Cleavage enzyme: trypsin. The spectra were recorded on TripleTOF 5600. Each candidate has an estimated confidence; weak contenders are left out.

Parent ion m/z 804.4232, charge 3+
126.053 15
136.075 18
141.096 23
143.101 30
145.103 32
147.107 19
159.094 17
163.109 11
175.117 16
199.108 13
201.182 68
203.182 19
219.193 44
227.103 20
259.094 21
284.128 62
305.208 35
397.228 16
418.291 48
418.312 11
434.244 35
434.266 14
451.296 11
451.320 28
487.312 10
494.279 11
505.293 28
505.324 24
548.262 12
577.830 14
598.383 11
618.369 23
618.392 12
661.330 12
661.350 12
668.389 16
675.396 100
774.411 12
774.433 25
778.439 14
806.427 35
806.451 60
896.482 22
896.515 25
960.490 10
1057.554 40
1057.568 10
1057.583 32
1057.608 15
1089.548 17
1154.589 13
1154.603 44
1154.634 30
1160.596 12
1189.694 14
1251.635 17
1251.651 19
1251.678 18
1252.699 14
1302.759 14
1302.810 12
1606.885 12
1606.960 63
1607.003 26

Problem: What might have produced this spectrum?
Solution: {"(+304.21)-EALGMPEGAPPPWLINMQR": "99%"}

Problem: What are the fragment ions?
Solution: b4+ = 675.396, y9+ = 1154.603, y8+ = 1057.554, intact tag = 305.208, b5+ = 806.427, b2+ = 505.293, y6+ = 774.433, b3+ = 618.369, y10+ = 1251.678, b8+ = 1089.548, W immonium = 159.094, y1+ = 175.117, a5+ = 778.439, y5+ = 661.350, b9+ = 1160.596, y4+ = 548.262, y7+ = 960.490

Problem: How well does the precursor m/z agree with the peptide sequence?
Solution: Since the calculated m/z is 804.4221, the error works out to +1.4 ppm.

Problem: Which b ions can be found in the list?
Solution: b2, b3, b4, b5, b8 and b9.

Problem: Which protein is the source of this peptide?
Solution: PSP proline-rich domain-containing protein (Ahy_B10g101019, A0A444WYE0), residues 284 to 302.

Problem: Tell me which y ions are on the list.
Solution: y1, y4, y5, y6, y7, y8, y9 and y10.